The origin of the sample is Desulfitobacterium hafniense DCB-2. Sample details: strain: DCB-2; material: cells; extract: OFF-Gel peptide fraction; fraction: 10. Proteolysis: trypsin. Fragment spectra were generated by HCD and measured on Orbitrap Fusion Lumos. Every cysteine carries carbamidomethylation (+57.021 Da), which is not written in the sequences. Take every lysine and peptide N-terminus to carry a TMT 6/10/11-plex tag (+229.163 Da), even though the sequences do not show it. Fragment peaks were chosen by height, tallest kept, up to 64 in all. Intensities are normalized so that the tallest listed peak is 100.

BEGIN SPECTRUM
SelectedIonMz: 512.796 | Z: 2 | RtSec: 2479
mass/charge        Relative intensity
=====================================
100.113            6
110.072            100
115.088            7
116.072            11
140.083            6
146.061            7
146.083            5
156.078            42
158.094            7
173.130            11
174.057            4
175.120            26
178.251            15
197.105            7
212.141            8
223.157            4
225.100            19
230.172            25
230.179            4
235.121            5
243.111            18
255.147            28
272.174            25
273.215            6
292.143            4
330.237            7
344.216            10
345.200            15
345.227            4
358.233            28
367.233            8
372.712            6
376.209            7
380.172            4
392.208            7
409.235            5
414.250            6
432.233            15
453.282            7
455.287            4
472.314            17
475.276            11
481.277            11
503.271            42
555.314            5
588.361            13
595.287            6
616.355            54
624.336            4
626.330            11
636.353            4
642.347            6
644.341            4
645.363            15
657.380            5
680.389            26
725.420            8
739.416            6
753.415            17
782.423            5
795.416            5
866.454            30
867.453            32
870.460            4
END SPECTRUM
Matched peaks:
175.120 → y1 +R
272.174 → y2 +P
409.235 → y3 +H
680.389 → y6 +SAI
345.200 → b1 +D
432.233 → b2 +S
503.271 → b3 +A
616.355 → b4 +I
753.415 → b5 +H
158.094 → y1-NH3
255.147 → y2-NH3
392.208 → y3-NH3
475.276 → a3
588.361 → a4
725.420 → a5
235.121 → internal HP
110.072 → Imm-H
230.172 → intact tag
Peptide call: DSAIHPR (secure)
Monoisotopic mass: 1023.5664 Da
Share of listed intensity explained: 49%
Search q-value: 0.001
Organism: Desulfitobacterium hafniense
Specificity: one end was not made by the enzyme